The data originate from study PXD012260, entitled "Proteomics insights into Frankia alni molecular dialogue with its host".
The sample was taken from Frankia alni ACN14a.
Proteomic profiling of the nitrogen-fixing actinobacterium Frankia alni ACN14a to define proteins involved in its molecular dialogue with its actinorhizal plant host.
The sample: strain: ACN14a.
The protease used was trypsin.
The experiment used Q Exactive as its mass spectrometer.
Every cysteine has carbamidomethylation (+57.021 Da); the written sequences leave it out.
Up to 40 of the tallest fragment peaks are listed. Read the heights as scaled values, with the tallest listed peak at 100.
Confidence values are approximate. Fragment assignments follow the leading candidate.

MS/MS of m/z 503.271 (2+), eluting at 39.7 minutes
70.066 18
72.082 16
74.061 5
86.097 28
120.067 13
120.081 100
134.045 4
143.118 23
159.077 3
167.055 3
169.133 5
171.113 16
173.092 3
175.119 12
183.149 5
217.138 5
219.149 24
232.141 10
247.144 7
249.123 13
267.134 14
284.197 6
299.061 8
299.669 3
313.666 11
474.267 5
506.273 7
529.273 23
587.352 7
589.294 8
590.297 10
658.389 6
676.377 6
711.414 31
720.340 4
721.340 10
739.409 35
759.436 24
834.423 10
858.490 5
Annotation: 70.066: imm P, 72.082: imm V, 74.061: imm T, 86.097: imm L/I, 120.067: y1, 120.081: imm F, 143.118: int. VA-CO, 171.113: int. VA, 249.123: y2-H2O, 267.134: y2, 313.666: b6²⁺, 529.273: b5, 711.414: a7, 739.409: b7
Proposed sequence: SRDVAPIFT, probability 99%
Formula: C45H72N12O14 | Intensity explained: 63% | Bonds covered: 4 of 8 | Source protein: DSBA-like thioredoxin domain-containing protein (FRAAL1861, Q0RPM0) | Order taken from the database: S1-A5
Probable co-eluting peptide: FVTALAVER, charge 2, m/z 503.29; its peaks: 175.119: y1, 247.144: b2, 474.267: y4, 587.352: y5, 658.389: y6, 759.436: y7